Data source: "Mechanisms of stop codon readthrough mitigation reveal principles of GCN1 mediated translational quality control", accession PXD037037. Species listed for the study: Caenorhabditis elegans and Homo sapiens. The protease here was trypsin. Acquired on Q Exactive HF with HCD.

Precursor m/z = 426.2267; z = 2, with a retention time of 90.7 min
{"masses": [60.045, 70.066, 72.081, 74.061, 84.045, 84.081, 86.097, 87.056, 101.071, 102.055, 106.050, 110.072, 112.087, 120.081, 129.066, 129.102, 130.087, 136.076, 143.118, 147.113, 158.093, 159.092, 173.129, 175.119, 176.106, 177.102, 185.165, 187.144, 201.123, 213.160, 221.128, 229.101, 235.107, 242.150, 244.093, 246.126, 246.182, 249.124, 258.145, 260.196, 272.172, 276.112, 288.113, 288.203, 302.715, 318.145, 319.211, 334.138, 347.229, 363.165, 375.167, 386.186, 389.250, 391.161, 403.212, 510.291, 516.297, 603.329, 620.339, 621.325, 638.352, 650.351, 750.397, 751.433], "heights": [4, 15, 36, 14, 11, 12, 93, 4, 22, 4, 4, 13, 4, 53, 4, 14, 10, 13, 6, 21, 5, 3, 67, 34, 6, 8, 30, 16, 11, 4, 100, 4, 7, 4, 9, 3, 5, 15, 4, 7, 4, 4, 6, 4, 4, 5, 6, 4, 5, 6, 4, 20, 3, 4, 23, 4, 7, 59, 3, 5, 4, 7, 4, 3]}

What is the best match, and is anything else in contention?
* TFSLPMR: high, 99%

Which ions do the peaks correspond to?
y1 175.119; y3 403.212; y4 516.297; y5 603.329; y6 750.397; b2 249.124; y1-NH3 158.093; y3-NH3 386.186; b3-H2O 318.145; a1 74.061; a2 221.128; int. SL-CO 173.129; int. SL 201.123; int. PM 229.101; int. FS 235.107; S immonium 60.045; P immonium 70.066; L/I immonium 86.097; R-NH3 immonium 112.087; F immonium 120.081